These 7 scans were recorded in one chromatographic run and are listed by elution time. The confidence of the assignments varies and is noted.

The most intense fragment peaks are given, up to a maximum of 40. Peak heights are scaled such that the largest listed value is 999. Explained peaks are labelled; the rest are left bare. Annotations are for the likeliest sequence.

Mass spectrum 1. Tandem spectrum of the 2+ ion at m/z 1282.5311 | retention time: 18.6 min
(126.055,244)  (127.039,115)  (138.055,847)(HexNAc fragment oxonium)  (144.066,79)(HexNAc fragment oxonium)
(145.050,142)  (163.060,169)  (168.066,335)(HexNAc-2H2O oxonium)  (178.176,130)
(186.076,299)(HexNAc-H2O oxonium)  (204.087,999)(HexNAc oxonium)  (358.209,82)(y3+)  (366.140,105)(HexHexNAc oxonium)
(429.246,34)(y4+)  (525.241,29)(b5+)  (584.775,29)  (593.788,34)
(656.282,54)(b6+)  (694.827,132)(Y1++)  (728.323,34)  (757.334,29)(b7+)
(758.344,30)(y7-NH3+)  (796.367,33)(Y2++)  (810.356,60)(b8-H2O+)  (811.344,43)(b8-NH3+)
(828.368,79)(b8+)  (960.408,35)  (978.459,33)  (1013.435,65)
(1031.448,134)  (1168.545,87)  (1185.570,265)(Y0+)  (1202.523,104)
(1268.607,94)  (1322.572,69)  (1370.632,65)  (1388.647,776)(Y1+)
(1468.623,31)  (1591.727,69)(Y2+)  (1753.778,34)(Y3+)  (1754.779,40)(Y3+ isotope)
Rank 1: SVSHN(+1378.48)MTAPNK
Assignment confidence: 90%

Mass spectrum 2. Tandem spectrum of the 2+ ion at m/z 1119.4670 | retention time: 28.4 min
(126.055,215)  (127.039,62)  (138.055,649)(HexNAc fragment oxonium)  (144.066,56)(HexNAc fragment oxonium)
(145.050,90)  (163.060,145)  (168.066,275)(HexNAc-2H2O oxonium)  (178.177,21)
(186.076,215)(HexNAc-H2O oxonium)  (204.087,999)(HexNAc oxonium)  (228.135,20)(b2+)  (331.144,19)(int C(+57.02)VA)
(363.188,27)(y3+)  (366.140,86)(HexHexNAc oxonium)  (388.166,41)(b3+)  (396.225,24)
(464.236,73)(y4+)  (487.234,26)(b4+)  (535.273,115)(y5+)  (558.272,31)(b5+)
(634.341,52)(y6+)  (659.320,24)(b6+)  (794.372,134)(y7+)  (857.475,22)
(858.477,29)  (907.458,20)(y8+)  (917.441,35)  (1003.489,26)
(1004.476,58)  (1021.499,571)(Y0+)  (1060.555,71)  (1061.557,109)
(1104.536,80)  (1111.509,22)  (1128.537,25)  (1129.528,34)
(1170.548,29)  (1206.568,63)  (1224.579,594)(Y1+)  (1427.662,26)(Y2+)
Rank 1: N(+1216.42)IC(+57.02)VATSEK
Assignment confidence: 90%

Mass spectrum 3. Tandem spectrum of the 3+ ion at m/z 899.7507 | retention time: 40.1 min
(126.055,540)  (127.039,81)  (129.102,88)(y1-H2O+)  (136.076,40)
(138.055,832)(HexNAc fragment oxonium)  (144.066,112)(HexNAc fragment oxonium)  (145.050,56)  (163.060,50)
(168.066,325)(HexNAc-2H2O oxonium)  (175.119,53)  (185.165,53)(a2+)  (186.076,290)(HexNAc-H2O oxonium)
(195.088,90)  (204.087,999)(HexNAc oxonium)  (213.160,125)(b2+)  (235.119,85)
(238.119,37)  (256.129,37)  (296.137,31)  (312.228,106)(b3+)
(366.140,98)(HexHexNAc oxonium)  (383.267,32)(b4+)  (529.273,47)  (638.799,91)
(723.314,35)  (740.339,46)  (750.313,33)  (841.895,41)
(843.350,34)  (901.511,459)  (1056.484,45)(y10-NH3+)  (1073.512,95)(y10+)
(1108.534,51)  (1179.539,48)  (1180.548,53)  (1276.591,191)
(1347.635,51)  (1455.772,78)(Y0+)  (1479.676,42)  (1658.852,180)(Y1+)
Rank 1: VLVAPPSEEANTTK plus an N-glycan near 1241 Da; its composition is open
Assignment confidence: 90%

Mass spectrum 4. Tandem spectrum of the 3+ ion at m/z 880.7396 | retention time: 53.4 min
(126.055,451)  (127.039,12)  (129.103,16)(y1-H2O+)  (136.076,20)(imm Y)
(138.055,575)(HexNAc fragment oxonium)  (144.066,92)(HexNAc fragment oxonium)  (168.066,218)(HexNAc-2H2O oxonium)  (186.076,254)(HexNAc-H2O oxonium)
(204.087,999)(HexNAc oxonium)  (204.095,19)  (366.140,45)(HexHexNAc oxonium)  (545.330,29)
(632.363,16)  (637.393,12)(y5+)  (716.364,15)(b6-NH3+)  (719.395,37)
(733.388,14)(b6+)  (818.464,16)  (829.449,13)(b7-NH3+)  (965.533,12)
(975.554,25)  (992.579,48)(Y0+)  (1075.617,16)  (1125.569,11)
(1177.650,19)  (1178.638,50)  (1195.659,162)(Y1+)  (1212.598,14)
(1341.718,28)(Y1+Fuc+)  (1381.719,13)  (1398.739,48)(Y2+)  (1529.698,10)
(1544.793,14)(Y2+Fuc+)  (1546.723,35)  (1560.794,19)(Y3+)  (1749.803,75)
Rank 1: QN(+1647.61)ITYLLK
Assignment confidence: 90%

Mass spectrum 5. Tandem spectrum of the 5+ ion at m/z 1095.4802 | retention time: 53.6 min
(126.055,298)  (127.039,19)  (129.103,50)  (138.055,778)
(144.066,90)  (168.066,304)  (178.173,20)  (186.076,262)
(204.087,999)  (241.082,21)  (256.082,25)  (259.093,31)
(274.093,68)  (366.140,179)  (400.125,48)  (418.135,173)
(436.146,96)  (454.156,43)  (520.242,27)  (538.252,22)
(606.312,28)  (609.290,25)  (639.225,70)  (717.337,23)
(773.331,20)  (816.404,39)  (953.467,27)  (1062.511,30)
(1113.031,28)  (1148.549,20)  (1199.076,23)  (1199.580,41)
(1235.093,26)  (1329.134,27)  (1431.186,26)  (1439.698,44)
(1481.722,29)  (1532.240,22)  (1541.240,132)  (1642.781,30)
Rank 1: unidentified

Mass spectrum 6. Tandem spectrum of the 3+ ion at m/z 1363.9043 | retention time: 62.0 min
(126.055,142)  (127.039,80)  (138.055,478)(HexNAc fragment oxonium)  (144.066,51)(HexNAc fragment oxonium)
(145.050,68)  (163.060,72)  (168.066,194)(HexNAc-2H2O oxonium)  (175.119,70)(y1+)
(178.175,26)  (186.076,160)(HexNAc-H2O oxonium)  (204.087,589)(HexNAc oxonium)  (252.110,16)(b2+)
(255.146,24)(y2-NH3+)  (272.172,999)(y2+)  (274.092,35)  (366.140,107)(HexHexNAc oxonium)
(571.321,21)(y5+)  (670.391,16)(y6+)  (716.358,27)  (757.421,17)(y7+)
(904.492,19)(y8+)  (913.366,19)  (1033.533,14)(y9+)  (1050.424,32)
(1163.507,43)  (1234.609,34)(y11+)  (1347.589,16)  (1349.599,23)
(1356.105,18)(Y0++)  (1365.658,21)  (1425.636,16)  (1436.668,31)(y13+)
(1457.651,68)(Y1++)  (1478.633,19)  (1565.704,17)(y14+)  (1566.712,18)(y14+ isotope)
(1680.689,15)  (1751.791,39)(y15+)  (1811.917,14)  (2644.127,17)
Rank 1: HNN(+1378.48)DTQHIWESDSNEFSVIADPR
Assignment confidence: 90%

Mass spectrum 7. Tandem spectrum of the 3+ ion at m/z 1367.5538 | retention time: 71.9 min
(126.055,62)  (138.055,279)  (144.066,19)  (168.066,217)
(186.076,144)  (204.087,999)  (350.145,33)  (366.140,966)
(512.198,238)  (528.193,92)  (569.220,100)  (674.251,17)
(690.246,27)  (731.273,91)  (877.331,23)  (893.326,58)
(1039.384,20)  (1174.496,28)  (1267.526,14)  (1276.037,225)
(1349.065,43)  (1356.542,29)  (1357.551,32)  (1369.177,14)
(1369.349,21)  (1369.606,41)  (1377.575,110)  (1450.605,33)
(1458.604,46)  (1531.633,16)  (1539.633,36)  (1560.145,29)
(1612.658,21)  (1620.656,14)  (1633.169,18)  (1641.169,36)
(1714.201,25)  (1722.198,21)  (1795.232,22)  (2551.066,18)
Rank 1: no reliable match

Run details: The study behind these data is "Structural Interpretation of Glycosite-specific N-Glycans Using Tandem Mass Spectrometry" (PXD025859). Recorded for this sample: organism: Mus musculus; material: brain; treatment: untreated; extract: MAX glycopeptide enrichment. The enzyme used for digestion was trypsin. Which instrument and fragmentation? Orbitrap Fusion Lumos and HCD.